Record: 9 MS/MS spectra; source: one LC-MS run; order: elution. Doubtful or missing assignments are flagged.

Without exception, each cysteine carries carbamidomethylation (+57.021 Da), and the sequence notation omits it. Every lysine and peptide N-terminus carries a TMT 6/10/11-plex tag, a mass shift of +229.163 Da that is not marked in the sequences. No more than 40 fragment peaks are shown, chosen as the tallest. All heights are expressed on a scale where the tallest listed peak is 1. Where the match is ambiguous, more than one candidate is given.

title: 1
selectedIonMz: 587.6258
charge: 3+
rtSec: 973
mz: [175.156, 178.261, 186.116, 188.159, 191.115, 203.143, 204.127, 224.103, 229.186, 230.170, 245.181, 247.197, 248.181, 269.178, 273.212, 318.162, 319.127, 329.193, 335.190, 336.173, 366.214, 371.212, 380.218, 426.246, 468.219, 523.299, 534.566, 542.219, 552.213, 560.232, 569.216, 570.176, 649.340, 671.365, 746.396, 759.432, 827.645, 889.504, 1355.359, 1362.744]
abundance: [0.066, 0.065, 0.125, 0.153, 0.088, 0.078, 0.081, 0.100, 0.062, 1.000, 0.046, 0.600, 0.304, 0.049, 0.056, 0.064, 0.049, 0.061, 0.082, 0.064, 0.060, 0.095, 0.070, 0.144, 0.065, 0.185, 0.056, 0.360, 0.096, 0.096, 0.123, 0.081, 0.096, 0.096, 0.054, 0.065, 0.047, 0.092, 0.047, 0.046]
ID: RGSSAAASPGS[Phospho]PPPGR
Match confidence: likely
Other candidates: RGSSAAAS[Phospho]PGSPPPGR (unlikely)
Positional isomers that this scan does not fully resolve.
Fragment annotation under the best match: intact tag (230.170) | y3 (329.193) | b6-H2O++ (371.212) | b6++ (380.218) | y4 (426.246) | y5 (523.299) | y7-H3PO4 (649.340) | b5-NH3 (671.365) | y8-H3PO4 (746.396) | b6 (759.432)

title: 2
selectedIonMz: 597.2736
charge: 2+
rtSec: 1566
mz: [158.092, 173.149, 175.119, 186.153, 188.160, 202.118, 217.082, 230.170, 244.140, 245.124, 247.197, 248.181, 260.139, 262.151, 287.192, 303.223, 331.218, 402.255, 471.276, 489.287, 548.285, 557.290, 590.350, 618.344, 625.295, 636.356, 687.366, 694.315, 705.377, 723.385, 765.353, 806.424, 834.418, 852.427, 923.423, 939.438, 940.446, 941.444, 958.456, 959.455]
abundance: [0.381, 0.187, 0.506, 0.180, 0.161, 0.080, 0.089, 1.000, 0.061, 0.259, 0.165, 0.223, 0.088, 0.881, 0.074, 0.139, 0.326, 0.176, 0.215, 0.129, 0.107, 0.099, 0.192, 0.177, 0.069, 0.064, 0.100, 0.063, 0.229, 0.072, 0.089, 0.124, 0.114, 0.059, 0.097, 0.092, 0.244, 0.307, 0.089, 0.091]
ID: TASFSES[Phospho]R
Match confidence: possible
Other candidates: TASFS[Phospho]ESR (unlikely); TAS[Phospho]FSESR (unlikely)
Positional isomers that this scan does not fully resolve.
Fragment annotation under the best match: y1-NH3 (158.092) | y1 (175.119) | intact tag (230.170) | y2-H3PO4 (244.140) | a1 (303.223) | b1 (331.218) | b2 (402.255) | b3-H2O (471.276) | b3 (489.287) | p-H3PO4++ (548.285) | b4-H2O (618.344) | b4 (636.356) | y6-H3PO4 (694.315) | b5-H2O (705.377) | b5 (723.385) | y7-H3PO4 (765.353) | b6-H2O (834.418) | b6 (852.427)

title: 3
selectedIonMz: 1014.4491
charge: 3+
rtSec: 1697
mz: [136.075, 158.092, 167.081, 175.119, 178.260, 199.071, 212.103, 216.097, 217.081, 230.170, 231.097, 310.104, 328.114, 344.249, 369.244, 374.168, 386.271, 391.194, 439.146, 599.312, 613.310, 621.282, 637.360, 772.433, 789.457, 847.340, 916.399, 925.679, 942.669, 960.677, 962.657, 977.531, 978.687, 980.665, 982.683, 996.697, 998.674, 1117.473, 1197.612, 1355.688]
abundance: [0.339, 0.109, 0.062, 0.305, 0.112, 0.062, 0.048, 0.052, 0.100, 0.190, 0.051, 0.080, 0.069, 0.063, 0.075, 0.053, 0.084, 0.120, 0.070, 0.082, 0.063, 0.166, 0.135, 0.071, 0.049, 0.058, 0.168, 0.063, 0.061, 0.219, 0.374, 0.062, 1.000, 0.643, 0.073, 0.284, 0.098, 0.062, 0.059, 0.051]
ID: RGPNYTSGYGTNSELSNPS[Phospho]ETESER
Match confidence: likely
Other candidates: RGPNYTSGYGTNSELS[Phospho]NPSETESER (unlikely)
Positional isomers that this scan does not fully resolve.
Fragment annotation under the best match: Y immonium (136.075) | y1-NH3 (158.092) | y1 (175.119) | intact tag (230.170) | y3-NH3 (374.168) | b1 (386.271) | y3 (391.194) | b9++ (613.310) | y5 (621.282) | b4-NH3 (637.360) | y8-H3PO4 (916.399) | y10-H3PO4 (1117.473)

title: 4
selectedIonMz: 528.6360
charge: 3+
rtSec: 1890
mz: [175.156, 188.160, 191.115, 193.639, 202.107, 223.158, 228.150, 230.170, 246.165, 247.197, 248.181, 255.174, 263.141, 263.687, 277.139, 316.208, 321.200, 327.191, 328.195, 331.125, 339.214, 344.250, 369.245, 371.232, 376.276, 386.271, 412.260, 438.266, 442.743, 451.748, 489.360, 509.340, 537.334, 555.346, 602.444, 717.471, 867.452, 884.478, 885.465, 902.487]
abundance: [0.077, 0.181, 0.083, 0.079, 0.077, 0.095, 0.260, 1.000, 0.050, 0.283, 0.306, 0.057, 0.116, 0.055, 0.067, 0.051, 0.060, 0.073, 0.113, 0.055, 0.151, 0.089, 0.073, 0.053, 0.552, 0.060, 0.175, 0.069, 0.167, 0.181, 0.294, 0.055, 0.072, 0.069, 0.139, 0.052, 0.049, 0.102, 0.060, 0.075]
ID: RS[Phospho]VSQDLIK
Match confidence: likely
Other candidates: RSVS[Phospho]QDLIK (unlikely)
Positional isomers that this scan does not fully resolve.
Fragment annotation under the best match: b1++ (193.639) | b2-H3PO4++ (228.150) | intact tag (230.170) | b2++ (277.139) | b4-H3PO4++ (321.200) | int. SQD (331.125) | y1 (376.276) | b1 (386.271) | b6-H3PO4++ (442.743) | y2 (489.360) | y3 (602.444) | y4 (717.471) | b6-H3PO4 (884.478)

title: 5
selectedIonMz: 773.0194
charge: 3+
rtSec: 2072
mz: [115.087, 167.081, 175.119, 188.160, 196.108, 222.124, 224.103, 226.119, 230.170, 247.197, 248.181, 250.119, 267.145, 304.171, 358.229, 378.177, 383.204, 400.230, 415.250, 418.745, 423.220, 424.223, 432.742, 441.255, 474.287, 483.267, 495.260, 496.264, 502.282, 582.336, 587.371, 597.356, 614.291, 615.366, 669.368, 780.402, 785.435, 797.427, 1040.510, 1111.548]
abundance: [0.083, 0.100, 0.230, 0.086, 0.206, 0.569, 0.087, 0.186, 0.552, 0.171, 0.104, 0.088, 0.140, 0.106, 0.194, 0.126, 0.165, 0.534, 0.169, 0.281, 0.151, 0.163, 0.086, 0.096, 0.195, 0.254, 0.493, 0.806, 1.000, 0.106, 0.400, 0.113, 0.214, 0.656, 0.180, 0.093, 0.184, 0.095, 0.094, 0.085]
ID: QGSITS[Phospho]PQANEQSVT[Phospho]PQR
Match confidence: likely
Other candidates: QGSIT[Phospho]SPQANEQSVT[Phospho]PQR (unlikely)
Positional isomers that this scan does not fully resolve.
Fragment annotation under the best match: y1 (175.119) | int. PQ (226.119) | intact tag (230.170) | b1 (358.229) | y3-NH3 (383.204) | y3 (400.230) | b2 (415.250) | a3 (474.287) | y4-H3PO4 (483.267) | b3 (502.282) | y5-H3PO4 (582.336) | a4 (587.371) | b4-H2O (597.356) | b4 (615.366) | y6-H3PO4 (669.368) | b6-H3PO4 (785.435) | y7-H3PO4 (797.427) | y9-H3PO4 (1040.510) | y10-H3PO4 (1111.548)

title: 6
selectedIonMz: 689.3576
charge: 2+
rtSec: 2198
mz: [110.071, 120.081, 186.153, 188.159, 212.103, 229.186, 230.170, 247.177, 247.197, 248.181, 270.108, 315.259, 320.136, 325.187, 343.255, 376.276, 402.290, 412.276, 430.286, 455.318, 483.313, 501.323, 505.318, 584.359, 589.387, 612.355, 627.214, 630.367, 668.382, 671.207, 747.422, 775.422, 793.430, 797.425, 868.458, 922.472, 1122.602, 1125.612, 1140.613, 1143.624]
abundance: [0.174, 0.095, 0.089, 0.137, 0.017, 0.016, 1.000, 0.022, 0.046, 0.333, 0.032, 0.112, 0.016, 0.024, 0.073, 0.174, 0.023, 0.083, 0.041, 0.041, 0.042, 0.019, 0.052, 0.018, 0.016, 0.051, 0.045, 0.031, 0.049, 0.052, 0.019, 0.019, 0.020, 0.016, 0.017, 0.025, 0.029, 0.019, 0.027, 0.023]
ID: LS[Phospho]AEYEK
Match confidence: confident
Modified residues: phosphorylation on S2 | Mass error: +0.9 ppm | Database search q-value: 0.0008 | Order not shown by the fragments: none
Fragment annotation: intact tag (230.170) | a1 (315.259) | b1 (343.255) | y1 (376.276) | b2-H3PO4 (412.276) | b3-H3PO4 (483.313) | y2 (505.318) | b4-H3PO4 (612.355) | y3 (668.382) | b5-H3PO4 (775.422) | y4 (797.425) | y5 (868.458)

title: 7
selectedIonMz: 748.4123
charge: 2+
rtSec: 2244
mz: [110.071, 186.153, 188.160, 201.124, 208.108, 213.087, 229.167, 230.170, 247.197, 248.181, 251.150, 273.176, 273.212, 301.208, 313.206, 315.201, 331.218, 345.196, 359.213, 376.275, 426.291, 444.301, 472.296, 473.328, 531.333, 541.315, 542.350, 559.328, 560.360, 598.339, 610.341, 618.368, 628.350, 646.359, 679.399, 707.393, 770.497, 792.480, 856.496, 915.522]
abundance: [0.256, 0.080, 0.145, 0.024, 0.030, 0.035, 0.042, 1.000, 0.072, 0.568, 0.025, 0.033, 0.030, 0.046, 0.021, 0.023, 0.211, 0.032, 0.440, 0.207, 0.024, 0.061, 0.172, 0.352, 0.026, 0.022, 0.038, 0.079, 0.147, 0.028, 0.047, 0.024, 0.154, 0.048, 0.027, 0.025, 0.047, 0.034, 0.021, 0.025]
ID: ELSS[Phospho]PISPK
Match confidence: probable
Other candidates: ELSSPIS[Phospho]PK (unlikely)
Positional isomers that this scan does not fully resolve.
Modified residues: phosphorylation on S4 | Mass error: -0.0 ppm | Order not shown by the fragments: P5-I6
Fragment annotation under the best match: int. LS (201.124) | intact tag (230.170) | a1 (331.218) | b1 (359.213) | y1 (376.275) | a2 (444.301) | b2 (472.296) | y2 (473.328) | a3 (531.333) | b3-H2O (541.315) | y3-H2O (542.350) | b3 (559.328) | y3 (560.360) | b4-H3PO4 (628.350) | y5 (770.497)

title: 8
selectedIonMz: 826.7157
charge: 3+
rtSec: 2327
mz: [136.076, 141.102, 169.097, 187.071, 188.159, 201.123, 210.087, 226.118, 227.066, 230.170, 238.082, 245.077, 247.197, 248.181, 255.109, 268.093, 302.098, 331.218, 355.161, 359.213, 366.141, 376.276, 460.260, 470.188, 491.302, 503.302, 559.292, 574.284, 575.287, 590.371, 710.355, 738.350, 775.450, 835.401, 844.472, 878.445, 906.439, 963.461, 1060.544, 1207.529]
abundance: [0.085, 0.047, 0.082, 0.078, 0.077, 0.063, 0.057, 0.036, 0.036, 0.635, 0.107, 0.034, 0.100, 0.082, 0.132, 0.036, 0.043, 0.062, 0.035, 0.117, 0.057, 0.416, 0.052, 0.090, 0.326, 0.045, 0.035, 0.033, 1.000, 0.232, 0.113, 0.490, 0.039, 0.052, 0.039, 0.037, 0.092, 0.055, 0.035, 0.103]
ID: ETDYPAGEDLSES[Phospho]GQVDK
Match confidence: likely
Other candidates: ETDYPAGEDLS[Phospho]ESGQVDK (unlikely)
Positional isomers that this scan does not fully resolve.
Fragment annotation under the best match: Y immonium (136.076) | int. PA-CO (141.102) | int. PA (169.097) | int. GE (187.071) | int. LS (201.123) | int. PAG (226.118) | int. ED-H2O (227.066) | intact tag (230.170) | int. ED (245.077) | int. GED (302.098) | a1 (331.218) | int. PAGE (355.161) | b1 (359.213) | y1 (376.276) | b2 (460.260) | int. PAGED (470.188) | y2 (491.302) | b3 (575.287) | y3 (590.371) | a4 (710.355) | b4 (738.350) | y5 (775.450) | b5 (835.401) | y6-H3PO4 (844.472) | a6 (878.445) | b6 (906.439) | b7 (963.461) | y8-H3PO4 (1060.544) | b9 (1207.529)

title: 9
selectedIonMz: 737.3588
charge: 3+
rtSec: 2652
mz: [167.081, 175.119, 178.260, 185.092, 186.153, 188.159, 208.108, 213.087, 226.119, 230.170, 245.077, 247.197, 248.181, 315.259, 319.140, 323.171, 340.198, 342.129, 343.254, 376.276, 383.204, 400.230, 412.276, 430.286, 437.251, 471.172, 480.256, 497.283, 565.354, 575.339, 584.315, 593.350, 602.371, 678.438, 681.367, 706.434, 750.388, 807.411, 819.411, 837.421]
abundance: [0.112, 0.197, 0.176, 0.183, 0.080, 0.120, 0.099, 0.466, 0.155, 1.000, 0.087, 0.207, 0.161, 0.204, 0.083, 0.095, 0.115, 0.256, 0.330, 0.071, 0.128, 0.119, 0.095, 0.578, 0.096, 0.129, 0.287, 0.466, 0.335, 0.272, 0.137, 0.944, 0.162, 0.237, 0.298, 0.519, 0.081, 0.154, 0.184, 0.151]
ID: ISYIPDEEVSS[Phospho]PSPPQR
Match confidence: probable
Other candidates: ISYIPDEEVS[Phospho]SPSPPQR (unlikely)
Positional isomers that this scan does not fully resolve.
Modified residues: phosphorylation on S11 | Mass error: +1.8 ppm | Order not shown by the fragments: P5-S11, P15-Q16
Fragment annotation under the best match: int. PS-H2O (167.081) | y1 (175.119) | int. PS (185.092) | int. PD (213.087) | int. PQ (226.119) | intact tag (230.170) | int. DE (245.077) | a1 (315.259) | int. PPQ (323.171) | int. PDE (342.129) | b1 (343.254) | y3-NH3 (383.204) | y3 (400.230) | b2-H2O (412.276) | b2 (430.286) | int. PDEE (471.172) | y4-NH3 (480.256) | y4 (497.283) | a3 (565.354) | b3-H2O (575.339) | y5 (584.315) | b3 (593.350) | a4 (678.438) | y6 (681.367) | b4 (706.434) | y7-H3PO4 (750.388) | y8-H3PO4 (837.421)

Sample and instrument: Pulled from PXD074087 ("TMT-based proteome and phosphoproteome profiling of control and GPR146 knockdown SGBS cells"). Derived from Homo sapiens. Urea lysis, TCEP/chloroacetamide, Lys-C/trypsin digestion, HLB desalting; TiO2 phosphopeptide enrichment; TMT6plex labelling, pooling, high-pH RP fractionation; nLC1000 with 50 cm EasySpray C18, 70 min gradient, Orbitrap Fusion Lumos DDA positive mode, HCD. Sample details: strain: SGBS; material: preadipocyte cells; extract: TiO2-enriched phosphopeptides; multiplexed conditions: control and GPR146 knockdown, 3 replicates each. Enzymatic digestion was performed using trypsin. Data were collected with HCD fragmentation on Orbitrap Fusion Lumos.